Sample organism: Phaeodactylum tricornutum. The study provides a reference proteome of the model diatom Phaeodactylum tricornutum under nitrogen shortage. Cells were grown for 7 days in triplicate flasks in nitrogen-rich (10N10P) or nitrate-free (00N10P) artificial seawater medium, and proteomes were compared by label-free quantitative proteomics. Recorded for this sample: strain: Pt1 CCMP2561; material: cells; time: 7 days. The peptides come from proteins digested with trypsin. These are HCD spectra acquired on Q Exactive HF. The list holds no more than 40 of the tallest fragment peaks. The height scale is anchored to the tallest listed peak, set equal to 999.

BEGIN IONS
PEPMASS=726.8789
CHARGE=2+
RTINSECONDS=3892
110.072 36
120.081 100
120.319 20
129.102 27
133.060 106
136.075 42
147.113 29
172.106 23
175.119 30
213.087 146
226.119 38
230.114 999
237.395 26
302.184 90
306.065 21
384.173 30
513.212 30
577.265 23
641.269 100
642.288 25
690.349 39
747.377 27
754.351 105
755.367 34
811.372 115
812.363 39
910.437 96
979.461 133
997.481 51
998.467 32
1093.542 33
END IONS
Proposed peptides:
1. M[+15.9949]VHEQLGVSLIPN: 0.98
Mass error: -0.7 ppm
Explained intensity: 76%
Neutral mass: 1451.743 Da
Residues the ladder does not order: M1-H3
Peak assignments:
- 110.072: H immonium
- 133.060: y1
- 213.087: y2-NH3
- 230.114: y2
- 384.173: b3
- 513.212: b4
- 641.269: b5
- 747.377: b7-CH4SO
- 754.351: b6
- 811.372: b7
- 910.437: b8
- 979.461: b9-H2O
- 997.481: b9
- 1093.542: b10-NH3